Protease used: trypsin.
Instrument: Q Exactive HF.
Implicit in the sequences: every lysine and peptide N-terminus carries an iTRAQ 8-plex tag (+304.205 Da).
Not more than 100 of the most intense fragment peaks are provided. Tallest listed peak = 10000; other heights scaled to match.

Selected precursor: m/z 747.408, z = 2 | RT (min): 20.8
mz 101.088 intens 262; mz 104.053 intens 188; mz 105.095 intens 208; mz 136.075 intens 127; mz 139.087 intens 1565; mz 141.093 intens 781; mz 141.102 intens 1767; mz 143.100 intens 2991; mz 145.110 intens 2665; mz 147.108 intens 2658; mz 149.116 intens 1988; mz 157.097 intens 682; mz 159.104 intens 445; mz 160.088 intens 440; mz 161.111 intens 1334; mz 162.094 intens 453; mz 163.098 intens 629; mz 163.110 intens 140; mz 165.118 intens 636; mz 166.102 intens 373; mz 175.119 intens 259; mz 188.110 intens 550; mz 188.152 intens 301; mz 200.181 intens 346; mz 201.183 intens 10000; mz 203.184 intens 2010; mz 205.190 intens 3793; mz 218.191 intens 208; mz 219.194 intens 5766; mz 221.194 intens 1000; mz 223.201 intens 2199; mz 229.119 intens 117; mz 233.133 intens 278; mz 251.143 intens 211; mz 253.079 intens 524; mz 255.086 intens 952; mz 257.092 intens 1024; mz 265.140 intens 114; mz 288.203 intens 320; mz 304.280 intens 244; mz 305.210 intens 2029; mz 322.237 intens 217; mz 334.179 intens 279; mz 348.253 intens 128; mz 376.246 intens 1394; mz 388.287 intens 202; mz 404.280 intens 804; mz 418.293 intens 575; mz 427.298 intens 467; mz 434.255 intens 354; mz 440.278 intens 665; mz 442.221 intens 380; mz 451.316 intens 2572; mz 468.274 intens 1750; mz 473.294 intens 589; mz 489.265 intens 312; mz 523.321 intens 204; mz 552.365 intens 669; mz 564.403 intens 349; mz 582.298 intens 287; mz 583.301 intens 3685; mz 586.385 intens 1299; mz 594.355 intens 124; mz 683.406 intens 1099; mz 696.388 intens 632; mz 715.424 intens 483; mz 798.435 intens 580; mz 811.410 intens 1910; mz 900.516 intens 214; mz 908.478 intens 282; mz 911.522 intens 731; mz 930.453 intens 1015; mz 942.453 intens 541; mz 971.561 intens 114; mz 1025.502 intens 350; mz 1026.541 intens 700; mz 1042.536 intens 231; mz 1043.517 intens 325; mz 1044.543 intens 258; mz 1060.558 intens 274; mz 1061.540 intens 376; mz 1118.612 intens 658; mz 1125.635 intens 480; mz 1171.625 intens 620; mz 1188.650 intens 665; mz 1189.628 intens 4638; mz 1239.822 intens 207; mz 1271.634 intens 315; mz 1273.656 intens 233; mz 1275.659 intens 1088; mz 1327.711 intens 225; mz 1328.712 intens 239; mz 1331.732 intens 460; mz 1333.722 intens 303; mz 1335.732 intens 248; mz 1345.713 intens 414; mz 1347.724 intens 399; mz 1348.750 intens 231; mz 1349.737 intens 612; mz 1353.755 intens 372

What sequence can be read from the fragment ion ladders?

The neutral mass calculated from the precursor m/z 747.408 and charge 2+ is 1492.801 Da.

y ladder, starting at 19.018 for water plus a proton, read from the C-terminus:
y1 451.316: +432.298 = K(+304.21)
y2 552.365: +101.049 = T
y3 683.406: +131.041 = M
y4 798.435: +115.029 = D
y5 911.522: +113.087 = L/I
y6 1026.541: +115.019 = D
The last y ion falls 467.27 short of MH+, which corresponds to Y with the terminal +304.21

b ions in order from the N-terminus, measured from a proton (1.007):
b1 468.274: +467.267 = Y with the terminal +304.21
b2 583.301: +115.027 = D
b3 696.388: +113.087 = L/I
b4 811.410: +115.022 = D
b5 942.453: +131.043 = M
From the final b ion to the whole peptide (MH+ minus water): 533.35 = a gap (could be K(+304.21) + T, in either order)

We match the spectrum to YDIDMTK, calculated mass 1492.806 Da. Telling L from I takes more than these masses.

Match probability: 99%
Fragment annotation:
imm M 104.05
imm Y 136.08
whole tag 305.21
a1 440.28
y1 451.32
b1 468.27
y2 552.37
b2 583.30
y3 683.41
b3 696.39
y4 798.44
b4 811.41
y5 911.52
b5 942.45
b6-H2O 1025.50
y6 1026.54